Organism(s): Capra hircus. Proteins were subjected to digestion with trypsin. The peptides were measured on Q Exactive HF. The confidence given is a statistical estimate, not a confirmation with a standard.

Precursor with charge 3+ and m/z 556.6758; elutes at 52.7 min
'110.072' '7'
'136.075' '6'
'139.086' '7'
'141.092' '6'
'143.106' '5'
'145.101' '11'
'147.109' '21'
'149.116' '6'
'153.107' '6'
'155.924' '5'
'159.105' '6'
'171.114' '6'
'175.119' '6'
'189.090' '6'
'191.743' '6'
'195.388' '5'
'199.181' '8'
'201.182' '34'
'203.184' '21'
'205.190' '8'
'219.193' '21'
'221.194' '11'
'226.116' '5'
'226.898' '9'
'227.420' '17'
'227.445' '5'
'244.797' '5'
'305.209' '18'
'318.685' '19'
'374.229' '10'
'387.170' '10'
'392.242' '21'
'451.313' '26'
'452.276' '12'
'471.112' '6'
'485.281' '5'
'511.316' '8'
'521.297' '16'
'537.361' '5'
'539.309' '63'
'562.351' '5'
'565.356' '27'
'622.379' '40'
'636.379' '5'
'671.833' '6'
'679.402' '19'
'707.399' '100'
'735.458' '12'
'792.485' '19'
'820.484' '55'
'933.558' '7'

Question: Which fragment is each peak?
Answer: 305.209 intact tag, 392.242 b1, 451.313 y1, 511.316 a2, 521.297 b2-H2O, 539.309 b2, 565.356 y2, 622.379 y3, 679.402 a4, 707.399 b4, 735.458 y4, 792.485 a5, 820.484 b5, 933.558 b6

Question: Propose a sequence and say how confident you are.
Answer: (itraq8)-SFPALLLGNK(itraq8)
Assignment confidence: 90%

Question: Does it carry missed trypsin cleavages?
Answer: None.

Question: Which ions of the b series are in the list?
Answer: b1, b2, b4, b5 and b6.